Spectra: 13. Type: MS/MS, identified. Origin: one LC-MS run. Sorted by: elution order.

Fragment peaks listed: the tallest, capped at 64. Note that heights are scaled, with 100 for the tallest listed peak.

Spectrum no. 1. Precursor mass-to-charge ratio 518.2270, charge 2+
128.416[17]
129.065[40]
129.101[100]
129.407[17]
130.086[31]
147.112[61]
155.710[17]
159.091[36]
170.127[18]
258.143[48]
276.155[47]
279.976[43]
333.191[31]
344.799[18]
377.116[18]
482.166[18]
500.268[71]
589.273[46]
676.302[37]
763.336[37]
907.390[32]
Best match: GAGSSSGC[+71.0371]GGPK
Est. probability: 0.90
Fragment matches: 129.065 [b2], 129.101 [y1-H2O], 130.086 [y1-NH3], 147.112 [y1], 589.273 [y6], 676.302 [y7], 763.336 [y8], 907.390 [y10]

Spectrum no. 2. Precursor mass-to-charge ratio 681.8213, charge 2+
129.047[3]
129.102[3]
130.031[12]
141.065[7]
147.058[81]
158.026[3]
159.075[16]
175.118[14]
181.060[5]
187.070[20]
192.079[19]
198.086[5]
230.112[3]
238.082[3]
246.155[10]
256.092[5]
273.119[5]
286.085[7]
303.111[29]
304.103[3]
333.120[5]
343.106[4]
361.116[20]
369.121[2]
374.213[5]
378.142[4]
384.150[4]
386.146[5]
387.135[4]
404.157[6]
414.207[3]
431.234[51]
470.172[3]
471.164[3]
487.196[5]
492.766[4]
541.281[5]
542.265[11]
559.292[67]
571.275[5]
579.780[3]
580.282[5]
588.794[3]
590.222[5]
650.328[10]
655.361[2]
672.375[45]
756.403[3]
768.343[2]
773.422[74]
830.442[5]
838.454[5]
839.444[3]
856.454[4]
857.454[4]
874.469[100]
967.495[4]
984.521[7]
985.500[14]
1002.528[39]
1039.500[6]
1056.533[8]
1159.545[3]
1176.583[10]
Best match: GEC[+71.0371]QTTIQGQAR
Est. probability: 0.90
Fragment matches: 159.075 [a2], 175.118 [y1], 187.070 [b2], 230.112 [int. QT], 246.155 [y2], 303.111 [int. C[+71.0371]Q], 333.120 [a3], 343.106 [b3-H2O], 361.116 [b3], 374.213 [y3], 386.146 [int. C[+71.0371]QT-H2O], 404.157 [int. C[+71.0371]QT], 414.207 [y4-NH3], 431.234 [y4], 471.164 [b4-H2O], 492.766 [y9-H2O++], 542.265 [y5-NH3], 559.292 [y5], 579.780 [y10-H2O++], 580.282 [y10-NH3++], 588.794 [y10++], 590.222 [b5], 672.375 [y6], 756.403 [y7-NH3], 773.422 [y7], 856.454 [y8-H2O], 874.469 [y8], 984.521 [y9-H2O], 985.500 [y9-NH3], 1002.528 [y9], 1159.545 [y10-NH3], 1176.583 [y10]

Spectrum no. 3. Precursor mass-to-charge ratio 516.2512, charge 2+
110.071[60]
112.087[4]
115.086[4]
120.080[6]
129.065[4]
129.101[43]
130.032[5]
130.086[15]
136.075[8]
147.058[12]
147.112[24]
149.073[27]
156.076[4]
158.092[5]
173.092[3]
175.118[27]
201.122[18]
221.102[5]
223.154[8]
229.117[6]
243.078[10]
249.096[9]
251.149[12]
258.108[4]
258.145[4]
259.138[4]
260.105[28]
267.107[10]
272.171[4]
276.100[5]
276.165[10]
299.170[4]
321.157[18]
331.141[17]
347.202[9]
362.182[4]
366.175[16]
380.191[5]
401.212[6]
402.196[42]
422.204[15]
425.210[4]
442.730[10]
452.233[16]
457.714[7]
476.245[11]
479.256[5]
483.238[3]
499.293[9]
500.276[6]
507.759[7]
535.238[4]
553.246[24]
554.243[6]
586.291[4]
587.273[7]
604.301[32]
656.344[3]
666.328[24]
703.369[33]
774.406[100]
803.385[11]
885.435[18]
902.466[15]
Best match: VEHLMTC[+71.0371]K
Est. probability: 0.90
Fragment matches: 110.071 [imm H], 129.101 [y1-H2O], 130.086 [y1-NH3], 147.112 [y1], 201.122 [a2], 229.117 [b2], 321.157 [y2], 362.182 [int. EHL-H2O], 366.175 [b3], 380.191 [int. EHL], 402.196 [y6++], 422.204 [y3], 457.714 [y7-H2O++], 479.256 [b4], 483.238 [int. HLMT], 535.238 [y4-H2O], 553.246 [y4], 666.328 [y5], 803.385 [y6]

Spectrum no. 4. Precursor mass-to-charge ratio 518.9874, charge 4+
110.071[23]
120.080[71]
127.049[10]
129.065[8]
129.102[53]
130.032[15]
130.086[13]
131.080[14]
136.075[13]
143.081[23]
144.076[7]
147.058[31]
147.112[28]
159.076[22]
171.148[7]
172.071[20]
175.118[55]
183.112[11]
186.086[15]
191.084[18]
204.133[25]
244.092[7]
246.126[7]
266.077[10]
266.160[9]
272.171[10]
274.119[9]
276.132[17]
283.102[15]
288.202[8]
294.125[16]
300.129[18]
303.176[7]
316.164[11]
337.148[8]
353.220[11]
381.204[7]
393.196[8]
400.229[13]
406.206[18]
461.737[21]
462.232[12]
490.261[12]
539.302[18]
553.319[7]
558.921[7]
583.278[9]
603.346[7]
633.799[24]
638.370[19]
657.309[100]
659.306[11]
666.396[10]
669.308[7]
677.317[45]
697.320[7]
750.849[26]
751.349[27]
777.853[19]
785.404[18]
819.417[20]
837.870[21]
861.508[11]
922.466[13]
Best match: NGQVC[+71.0371]FSTQDHKPC[+71.0371]NPR
Est. probability: 0.90
Fragment matches: 110.071 [imm H], 120.080 [imm F], 144.076 [a2], 172.071 [b2], 175.118 [y1], 186.086 [int. GQ], 244.092 [int. QD], 246.126 [int. VC[+71.0371]-CO], 266.160 [int. HK], 272.171 [y2], 274.119 [int. VC[+71.0371]], 283.102 [b3-NH3], 300.129 [b3], 461.737 [y7++], 558.921 [y13+++], 583.278 [y9++], 633.799 [y10++], 657.309 [y5], 677.317 [y11++], 750.849 [y12++], 751.349 [y12++ isotope], 785.404 [y6], 837.870 [y13++], 922.466 [y7]

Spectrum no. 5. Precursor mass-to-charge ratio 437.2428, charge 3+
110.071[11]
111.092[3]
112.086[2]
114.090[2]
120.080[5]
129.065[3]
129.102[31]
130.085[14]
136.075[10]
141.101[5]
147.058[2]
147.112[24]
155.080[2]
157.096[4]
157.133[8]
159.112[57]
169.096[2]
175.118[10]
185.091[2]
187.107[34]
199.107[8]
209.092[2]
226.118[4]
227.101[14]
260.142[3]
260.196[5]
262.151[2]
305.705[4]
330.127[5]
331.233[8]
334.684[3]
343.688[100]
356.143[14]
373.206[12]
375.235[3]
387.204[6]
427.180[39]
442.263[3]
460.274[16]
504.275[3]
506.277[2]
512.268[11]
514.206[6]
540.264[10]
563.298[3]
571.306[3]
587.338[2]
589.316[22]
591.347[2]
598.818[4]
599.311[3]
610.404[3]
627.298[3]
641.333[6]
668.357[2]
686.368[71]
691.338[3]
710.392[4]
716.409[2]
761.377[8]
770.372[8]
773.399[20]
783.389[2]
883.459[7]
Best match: LANKIEHELSR
Est. probability: 0.90
Modifications: none
Calculated monoisotopic mass: 1308.7150 Da
Fragment matches: 110.071 [imm H], 112.086 [imm R-NH3], 157.133 [a2], 175.118 [y1], 262.151 [y2], 375.235 [y3], 504.275 [y4], 506.277 [y8++], 563.298 [y9++], 598.818 [y10++], 641.333 [y5], 770.372 [y6], 883.459 [y7]
Apparently also in the isolation window: VSPEEAIK, charge 2, m/z 436.74; its peaks: 147.112 [y1], 187.107 [b2], 260.196 [y2], 331.233 [y3], 460.274 [y4], 589.316 [y5], 686.368 [y6], 773.399 [y7]

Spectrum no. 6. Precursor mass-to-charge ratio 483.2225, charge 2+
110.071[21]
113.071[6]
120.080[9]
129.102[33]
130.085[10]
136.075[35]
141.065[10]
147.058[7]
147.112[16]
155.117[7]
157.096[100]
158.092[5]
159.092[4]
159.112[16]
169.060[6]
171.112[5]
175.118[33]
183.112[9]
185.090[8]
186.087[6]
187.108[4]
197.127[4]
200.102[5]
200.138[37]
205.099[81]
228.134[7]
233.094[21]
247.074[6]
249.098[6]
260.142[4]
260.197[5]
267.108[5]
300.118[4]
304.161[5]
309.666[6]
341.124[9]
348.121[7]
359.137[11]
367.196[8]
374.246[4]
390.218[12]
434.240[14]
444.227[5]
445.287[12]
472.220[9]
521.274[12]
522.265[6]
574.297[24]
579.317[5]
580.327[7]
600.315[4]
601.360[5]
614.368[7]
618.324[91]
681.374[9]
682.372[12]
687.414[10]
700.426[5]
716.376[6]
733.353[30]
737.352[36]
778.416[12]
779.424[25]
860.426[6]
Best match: TMDPSC[+71.0371]LK
Est. probability: 0.90
Fragment matches: 129.102 [y1-H2O], 130.085 [y1-NH3], 147.112 [y1], 205.099 [a2], 233.094 [b2], 260.197 [y2], 300.118 [int. DPS], 309.666 [y5++], 341.124 [int. PSC[+71.0371]-H2O], 348.121 [b3], 359.137 [int. PSC[+71.0371]], 434.240 [y3], 472.220 [int. PSC[+71.0371]L], 521.274 [y4], 600.315 [y5-H2O], 618.324 [y5], 733.353 [y6]

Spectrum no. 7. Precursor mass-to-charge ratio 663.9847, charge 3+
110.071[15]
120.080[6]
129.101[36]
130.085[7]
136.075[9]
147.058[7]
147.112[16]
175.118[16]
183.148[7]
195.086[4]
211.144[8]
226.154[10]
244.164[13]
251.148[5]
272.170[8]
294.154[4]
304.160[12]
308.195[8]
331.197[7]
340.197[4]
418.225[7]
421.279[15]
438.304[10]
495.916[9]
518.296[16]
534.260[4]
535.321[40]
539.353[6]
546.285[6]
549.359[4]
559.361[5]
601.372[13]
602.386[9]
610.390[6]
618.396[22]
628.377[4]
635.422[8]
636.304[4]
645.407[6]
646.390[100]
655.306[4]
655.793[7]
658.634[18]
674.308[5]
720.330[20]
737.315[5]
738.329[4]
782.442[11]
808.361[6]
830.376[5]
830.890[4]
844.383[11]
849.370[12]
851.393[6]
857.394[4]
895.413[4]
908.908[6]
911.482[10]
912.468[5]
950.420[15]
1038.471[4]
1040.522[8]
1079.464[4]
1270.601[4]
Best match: KPLSLAGDEETEC[+71.0371]QSSPK
Est. probability: 0.90
Fragment matches: 129.101 [y1-H2O], 130.085 [y1-NH3], 147.112 [y1], 226.154 [b2], 244.164 [y2], 331.197 [y3], 418.225 [y4], 539.353 [b5], 546.285 [y5], 610.390 [b6], 720.330 [y6], 782.442 [b8], 830.376 [b15++], 849.370 [y7], 911.482 [b9], 950.420 [y8], 1040.522 [b10], 1079.464 [y9], 1270.601 [b12]

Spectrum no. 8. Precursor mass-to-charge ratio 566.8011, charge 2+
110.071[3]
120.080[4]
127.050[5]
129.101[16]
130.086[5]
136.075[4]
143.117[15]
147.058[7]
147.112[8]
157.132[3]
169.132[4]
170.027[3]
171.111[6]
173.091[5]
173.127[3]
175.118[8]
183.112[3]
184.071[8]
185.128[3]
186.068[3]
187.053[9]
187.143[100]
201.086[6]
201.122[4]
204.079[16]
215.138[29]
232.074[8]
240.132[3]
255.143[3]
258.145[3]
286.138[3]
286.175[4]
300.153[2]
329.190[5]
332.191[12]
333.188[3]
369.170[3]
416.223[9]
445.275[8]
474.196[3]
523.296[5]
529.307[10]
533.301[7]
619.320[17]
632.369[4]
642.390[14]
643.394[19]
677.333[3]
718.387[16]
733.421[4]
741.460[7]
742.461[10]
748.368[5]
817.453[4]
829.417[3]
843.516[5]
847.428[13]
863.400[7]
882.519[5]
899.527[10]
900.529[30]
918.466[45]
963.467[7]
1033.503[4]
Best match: TLAEVC[+71.0371]LGQK
Est. probability: 0.90
Fragment matches: 129.101 [y1-H2O], 130.086 [y1-NH3], 147.112 [y1], 157.132 [int. LA-CO], 173.091 [int. AE-CO], 185.128 [int. LA], 187.143 [a2], 201.086 [int. AE], 215.138 [b2], 258.145 [y2-NH3], 286.175 [b3], 300.153 [int. AEV], 332.191 [y3], 445.275 [y4], 474.196 [int. AEVC[+71.0371]], 619.320 [y5], 718.387 [y6], 829.417 [y7-H2O], 847.428 [y7], 918.466 [y8]
Apparently also in the isolation window: GLDDTVSIASR, charge 2, m/z 567.29; its peaks: 171.111 [b2], 175.118 [y1], 286.138 [b3], 333.188 [y3], 533.301 [y5], 632.369 [y6], 733.421 [y7], 963.467 [y9]

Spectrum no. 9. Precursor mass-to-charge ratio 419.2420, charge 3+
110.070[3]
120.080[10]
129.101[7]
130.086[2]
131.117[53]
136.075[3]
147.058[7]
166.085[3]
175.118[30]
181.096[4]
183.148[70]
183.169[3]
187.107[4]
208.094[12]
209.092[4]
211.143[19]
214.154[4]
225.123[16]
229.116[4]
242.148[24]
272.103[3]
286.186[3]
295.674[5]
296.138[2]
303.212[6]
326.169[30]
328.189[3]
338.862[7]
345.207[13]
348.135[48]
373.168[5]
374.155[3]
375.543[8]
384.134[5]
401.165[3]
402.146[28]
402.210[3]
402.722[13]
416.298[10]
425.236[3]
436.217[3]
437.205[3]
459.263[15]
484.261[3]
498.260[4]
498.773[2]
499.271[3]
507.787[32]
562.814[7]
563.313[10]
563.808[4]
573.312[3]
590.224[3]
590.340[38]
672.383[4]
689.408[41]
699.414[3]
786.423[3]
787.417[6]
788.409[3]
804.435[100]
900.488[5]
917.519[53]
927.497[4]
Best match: IQPLDVC[+71.0371]IKR
Est. probability: 0.90
Fragment matches: 175.118 [y1], 183.148 [int. PL-CO], 211.143 [int. PL], 214.154 [a2], 225.123 [b2-NH3], 229.116 [int. LD], 242.148 [b2], 286.186 [y2-NH3], 295.674 [y4++], 303.212 [y2], 326.169 [int. PLD], 338.862 [y8+++], 345.207 [y5++], 402.722 [y6++], 416.298 [y3], 425.236 [int. PLDV], 459.263 [y7++], 499.271 [y8-NH3++], 507.787 [y8++], 562.814 [y9-H2O++], 563.313 [y9-H2O++ isotope], 573.312 [y4-NH3], 590.340 [y4], 672.383 [y5-NH3], 689.408 [y5], 786.423 [y6-H2O], 804.435 [y6], 900.488 [y7-NH3], 917.519 [y7]

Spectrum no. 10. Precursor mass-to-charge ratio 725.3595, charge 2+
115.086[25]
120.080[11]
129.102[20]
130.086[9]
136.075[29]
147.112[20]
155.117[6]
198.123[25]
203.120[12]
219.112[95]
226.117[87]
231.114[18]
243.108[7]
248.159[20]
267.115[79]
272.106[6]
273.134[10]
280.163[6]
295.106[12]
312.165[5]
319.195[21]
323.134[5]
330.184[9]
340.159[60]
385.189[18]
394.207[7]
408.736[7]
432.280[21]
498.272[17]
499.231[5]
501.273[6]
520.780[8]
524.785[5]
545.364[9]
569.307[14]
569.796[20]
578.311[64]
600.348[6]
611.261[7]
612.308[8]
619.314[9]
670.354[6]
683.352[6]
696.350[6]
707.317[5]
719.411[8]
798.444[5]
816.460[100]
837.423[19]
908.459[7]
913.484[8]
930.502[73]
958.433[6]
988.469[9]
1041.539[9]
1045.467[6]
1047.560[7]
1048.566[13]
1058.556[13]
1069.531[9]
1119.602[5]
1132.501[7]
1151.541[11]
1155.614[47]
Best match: YMPQNPC[+71.0371]IIATK
Est. probability: 0.90
Fragment matches: 129.102 [y1-H2O], 130.086 [y1-NH3], 136.075 [imm Y], 147.112 [y1], 198.123 [int. PQ-CO], 226.117 [int. PQ], 243.108 [int. QN], 248.159 [y2], 267.115 [a2], 272.106 [int. PC[+71.0371]], 295.106 [b2], 319.195 [y3], 340.159 [int. PQN], 385.189 [int. PC[+71.0371]I], 408.736 [y7++], 432.280 [y4], 499.231 [int. NPC[+71.0371]I], 520.780 [y9-H2O++], 545.364 [y5], 569.307 [y10-H2O++], 569.796 [y10-NH3++], 578.311 [y10++], 611.261 [int. PQNPC[+71.0371]], 670.354 [int. PC[+71.0371]IIAT], 719.411 [y6], 798.444 [y7-H2O], 816.460 [y7], 913.484 [y8-NH3], 930.502 [y8], 1041.539 [y9-NH3], 1058.556 [y9], 1155.614 [y10]
Apparently also in the isolation window: VMVAPISGSVTTGTK, charge 2, m/z 724.39; its peaks: 231.114 [b2], 330.184 [b3], 498.272 [b5], 837.423 [y9], 1047.560 [y11]

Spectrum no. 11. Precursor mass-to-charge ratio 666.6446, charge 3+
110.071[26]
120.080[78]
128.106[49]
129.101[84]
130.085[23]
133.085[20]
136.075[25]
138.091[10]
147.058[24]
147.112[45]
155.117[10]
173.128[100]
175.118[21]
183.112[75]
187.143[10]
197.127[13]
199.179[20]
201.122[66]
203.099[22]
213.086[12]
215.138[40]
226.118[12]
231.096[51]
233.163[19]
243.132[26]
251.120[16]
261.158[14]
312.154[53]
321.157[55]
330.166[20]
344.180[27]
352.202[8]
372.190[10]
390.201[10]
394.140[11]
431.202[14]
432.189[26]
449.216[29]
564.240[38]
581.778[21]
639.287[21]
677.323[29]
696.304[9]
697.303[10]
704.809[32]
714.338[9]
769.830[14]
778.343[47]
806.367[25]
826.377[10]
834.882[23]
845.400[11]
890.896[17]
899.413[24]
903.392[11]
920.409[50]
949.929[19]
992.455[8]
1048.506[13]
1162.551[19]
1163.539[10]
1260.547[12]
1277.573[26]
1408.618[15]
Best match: VTELFMDNKNELDQC[+71.0371]K
Est. probability: 0.90
Fragment matches: 120.080 [imm F], 129.101 [y1-H2O], 130.085 [y1-NH3], 147.112 [y1], 173.128 [a2], 183.112 [b2-H2O], 201.122 [b2], 213.086 [int. TE-H2O], 215.138 [int. EL-CO], 231.096 [int. TE], 233.163 [int. LF-CO], 243.132 [int. EL], 261.158 [int. LF], 312.154 [b3-H2O], 321.157 [y2], 330.166 [b3], 344.180 [int. TEL], 372.190 [int. ELF-H2O], 390.201 [int. ELF], 394.140 [int. FMD], 431.202 [y3-H2O], 432.189 [y3-NH3], 449.216 [y3], 564.240 [y4], 581.778 [y9++], 639.287 [y10++], 677.323 [y5], 696.304 [y11-NH3++], 704.809 [y11++], 769.830 [y12-NH3++], 778.343 [y12++], 806.367 [y6], 826.377 [y13-NH3++], 834.882 [y13++], 890.896 [y14-NH3++], 899.413 [y14++], 903.392 [y7-NH3], 920.409 [y7], 949.929 [y15++], 1048.506 [y8], 1162.551 [y9], 1260.547 [y10-NH3], 1277.573 [y10], 1408.618 [y11]

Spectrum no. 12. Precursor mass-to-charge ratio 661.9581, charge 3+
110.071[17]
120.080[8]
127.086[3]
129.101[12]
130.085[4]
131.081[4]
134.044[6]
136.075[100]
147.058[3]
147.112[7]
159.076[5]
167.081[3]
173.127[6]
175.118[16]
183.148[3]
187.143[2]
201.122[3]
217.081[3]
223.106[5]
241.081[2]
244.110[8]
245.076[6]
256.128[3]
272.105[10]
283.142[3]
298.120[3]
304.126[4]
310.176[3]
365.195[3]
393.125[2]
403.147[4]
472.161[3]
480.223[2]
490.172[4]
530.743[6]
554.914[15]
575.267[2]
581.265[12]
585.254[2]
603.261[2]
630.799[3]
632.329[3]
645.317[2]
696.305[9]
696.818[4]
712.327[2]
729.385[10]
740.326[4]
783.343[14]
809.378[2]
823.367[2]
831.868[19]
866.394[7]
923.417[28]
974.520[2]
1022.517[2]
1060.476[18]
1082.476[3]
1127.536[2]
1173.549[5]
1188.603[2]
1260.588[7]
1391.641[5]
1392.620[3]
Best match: ASYPC[+71.0371]MSLHGGIDQYDR
Est. probability: 0.90
Fragment matches: 110.071 [imm H], 131.081 [a2], 136.075 [imm Y], 159.076 [b2], 173.127 [int. SL-CO], 175.118 [y1], 201.122 [int. SL], 244.110 [int. PC[+71.0371]-CO], 272.105 [int. PC[+71.0371]], 304.126 [b3-H2O], 393.125 [int. C[+71.0371]MS], 403.147 [int. PC[+71.0371]M], 530.743 [y9++], 554.914 [y14+++], 581.265 [y4], 603.261 [int. PC[+71.0371]MSL], 630.799 [y11++], 783.343 [y13++], 809.378 [y6], 831.868 [y14++], 866.394 [y7], 923.417 [y8], 1060.476 [y9], 1173.549 [y10], 1260.588 [y11], 1391.641 [y12]

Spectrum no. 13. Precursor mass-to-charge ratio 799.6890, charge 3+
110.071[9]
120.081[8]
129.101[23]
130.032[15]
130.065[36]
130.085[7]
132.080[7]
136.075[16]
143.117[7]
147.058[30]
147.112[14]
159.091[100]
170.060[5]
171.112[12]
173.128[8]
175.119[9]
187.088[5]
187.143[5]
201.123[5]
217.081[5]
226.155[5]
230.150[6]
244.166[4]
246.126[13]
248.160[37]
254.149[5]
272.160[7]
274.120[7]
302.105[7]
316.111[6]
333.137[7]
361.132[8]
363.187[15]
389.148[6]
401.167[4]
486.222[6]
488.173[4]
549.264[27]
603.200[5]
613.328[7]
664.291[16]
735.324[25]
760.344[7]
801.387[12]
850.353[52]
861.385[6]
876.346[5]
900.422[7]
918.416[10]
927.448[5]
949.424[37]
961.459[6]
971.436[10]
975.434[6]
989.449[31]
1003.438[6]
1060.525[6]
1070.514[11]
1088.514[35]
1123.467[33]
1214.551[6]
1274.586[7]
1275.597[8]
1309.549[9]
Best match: LGTYMGHTGAVWC[+71.0371]VDADWDTK
Est. probability: 0.90
Fragment matches: 110.071 [imm H], 129.101 [y1-H2O], 130.085 [y1-NH3], 136.075 [imm Y], 143.117 [a2], 147.112 [y1], 159.091 [imm W], 171.112 [b2], 217.081 [int. DT], 230.150 [y2-H2O], 244.166 [a3], 246.126 [int. C[+71.0371]V-CO], 248.160 [y2], 254.149 [b3-H2O], 272.160 [b3], 274.120 [int. C[+71.0371]V], 333.137 [int. WC[+71.0371]-CO], 361.132 [int. WC[+71.0371]], 363.187 [y3], 389.148 [int. C[+71.0371]VD], 401.167 [int. VDAD], 486.222 [b10-H2O++], 488.173 [int. DADW], 549.264 [y4], 664.291 [y5], 735.324 [y6], 760.344 [b7], 850.353 [y7], 861.385 [b8], 918.416 [b9], 949.424 [y8], 971.436 [b10-H2O], 989.449 [b10], 1060.525 [a11], 1070.514 [b11-H2O], 1088.514 [b11], 1123.467 [y9], 1274.586 [b12], 1275.597 [b12 isotope], 1309.549 [y10]

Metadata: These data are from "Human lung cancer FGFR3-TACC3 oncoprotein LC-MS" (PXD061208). This sample is of Homo sapiens origin. The study looks for interaction partners that may mediate oncogenesis driven by the FGFR3-TACC3 fusion in lung cancer. FLAG immunoprecipitates from A549 cells expressing FGFR3 or one of two FGFR3-TACC3 fusion variants (FTS, FTL) were analysed by label-free quantitative proteomics. Experimental condition: strain: A549; material: cell lysate immunoprecipitate; extract: anti-FLAG immunoprecipitation. Digested with trypsin. Instrument: Orbitrap Exploris 480; fragmentation: HCD.